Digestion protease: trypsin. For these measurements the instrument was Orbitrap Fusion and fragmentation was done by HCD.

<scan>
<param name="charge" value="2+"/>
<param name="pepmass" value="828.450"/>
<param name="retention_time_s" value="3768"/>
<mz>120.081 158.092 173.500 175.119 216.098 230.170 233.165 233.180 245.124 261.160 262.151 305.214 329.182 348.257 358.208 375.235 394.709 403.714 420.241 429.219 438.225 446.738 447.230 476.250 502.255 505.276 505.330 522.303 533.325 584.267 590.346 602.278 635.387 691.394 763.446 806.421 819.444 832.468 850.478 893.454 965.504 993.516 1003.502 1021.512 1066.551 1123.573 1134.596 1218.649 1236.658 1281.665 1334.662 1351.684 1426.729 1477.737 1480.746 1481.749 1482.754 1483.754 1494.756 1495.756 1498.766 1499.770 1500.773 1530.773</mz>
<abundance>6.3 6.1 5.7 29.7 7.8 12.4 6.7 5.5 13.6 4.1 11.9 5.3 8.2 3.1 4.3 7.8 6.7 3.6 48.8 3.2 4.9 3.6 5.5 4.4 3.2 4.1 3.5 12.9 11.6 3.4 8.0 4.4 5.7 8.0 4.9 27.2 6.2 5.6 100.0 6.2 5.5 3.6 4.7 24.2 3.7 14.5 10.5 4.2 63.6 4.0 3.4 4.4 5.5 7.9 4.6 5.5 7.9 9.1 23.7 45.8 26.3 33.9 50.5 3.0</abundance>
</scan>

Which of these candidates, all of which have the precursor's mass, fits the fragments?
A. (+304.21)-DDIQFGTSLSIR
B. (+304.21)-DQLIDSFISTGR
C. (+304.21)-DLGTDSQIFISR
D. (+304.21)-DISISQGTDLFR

Option C, (+304.21)-DLGTDSQIFISR.

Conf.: 99%
Fragment annotation: imm F (120.081), y(1)-NH3 (158.092), y(1) (175.119), int. SQ (216.098), int. IF-CO (233.165), y(2)-NH3 (245.124), int. IF (261.160), y(2) (262.151), tag ion (305.214), int. SQI (329.182), y(3)-NH3 (358.208), y(3) (375.235), b(1) (420.241), int. SQIF (476.250), y(4)-NH3 (505.276), a(2) (505.330), y(4) (522.303), b(2) (533.325), b(3) (590.346), y(5) (635.387), b(4) (691.394), y(6) (763.446), b(5) (806.421), prec-H2O 2+ (819.444), y(7)-H2O (832.468), y(7) (850.478), b(6) (893.454), y(8) (965.504), a(7) (993.516), b(7)-H2O (1003.502), b(7) (1021.512), y(9) (1066.551), y(10) (1123.573), b(8) (1134.596), y(11)-H2O (1218.649), y(11) (1236.658), b(9) (1281.665)